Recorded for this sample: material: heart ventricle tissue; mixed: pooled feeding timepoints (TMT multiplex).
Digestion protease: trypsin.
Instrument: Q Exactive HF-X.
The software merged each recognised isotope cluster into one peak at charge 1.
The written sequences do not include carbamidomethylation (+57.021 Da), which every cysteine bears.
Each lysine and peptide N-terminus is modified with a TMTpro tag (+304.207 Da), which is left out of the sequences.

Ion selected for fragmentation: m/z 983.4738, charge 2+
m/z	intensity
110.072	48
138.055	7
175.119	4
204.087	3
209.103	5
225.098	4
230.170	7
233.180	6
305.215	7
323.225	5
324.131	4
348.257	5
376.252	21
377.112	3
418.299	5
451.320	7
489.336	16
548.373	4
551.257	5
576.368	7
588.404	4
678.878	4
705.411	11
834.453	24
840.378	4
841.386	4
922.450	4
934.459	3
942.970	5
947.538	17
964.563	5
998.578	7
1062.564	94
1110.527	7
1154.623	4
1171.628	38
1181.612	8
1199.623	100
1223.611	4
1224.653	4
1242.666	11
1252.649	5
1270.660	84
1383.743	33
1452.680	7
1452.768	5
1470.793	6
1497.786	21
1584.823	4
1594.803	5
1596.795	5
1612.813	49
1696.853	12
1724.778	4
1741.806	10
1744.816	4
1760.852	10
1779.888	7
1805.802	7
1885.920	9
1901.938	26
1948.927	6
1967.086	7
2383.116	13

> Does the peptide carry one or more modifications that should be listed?
Yes. Modification(s): oxidation on M13.

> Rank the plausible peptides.
AISEELDHALNDM[Oxidation]TS
Est. probability: 99%

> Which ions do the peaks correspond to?
m/z 110.072: imm(H)
m/z 209.103: int HA
m/z 305.215: cleaved tag
m/z 324.131: int DHA
m/z 348.257: a1
m/z 376.252: b1
m/z 377.112: int NDM[Oxidation]
m/z 489.336: b2
m/z 548.373: a3
m/z 576.368: b3
m/z 705.411: b4
m/z 834.453: b5
m/z 947.538: b6
m/z 1062.564: b7
m/z 1171.628: a8
m/z 1181.612: b8-H2O
m/z 1199.623: b8
m/z 1242.666: a9
m/z 1252.649: b9-H2O
m/z 1270.660: b9
m/z 1383.743: b10
m/z 1497.786: b11
m/z 1584.823: a12
m/z 1594.803: b12-H2O
m/z 1612.813: b12

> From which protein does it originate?
Tropomyosin alpha-1 chain isoform X1 (LOC103049418, A0A9F2R1H3), residues 269 to 283; it is shared, with other genes numbering 1.

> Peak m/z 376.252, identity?
m/z 376.252 is identified as b1, representing the first residue (A), charge 1+.

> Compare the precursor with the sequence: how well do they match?
The mass error is +0.4 ppm, as the calculated m/z is 983.4734.

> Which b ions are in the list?
b1, b2, b3, b4, b5, b6, b7, b8, b9, b10, b11 and b12.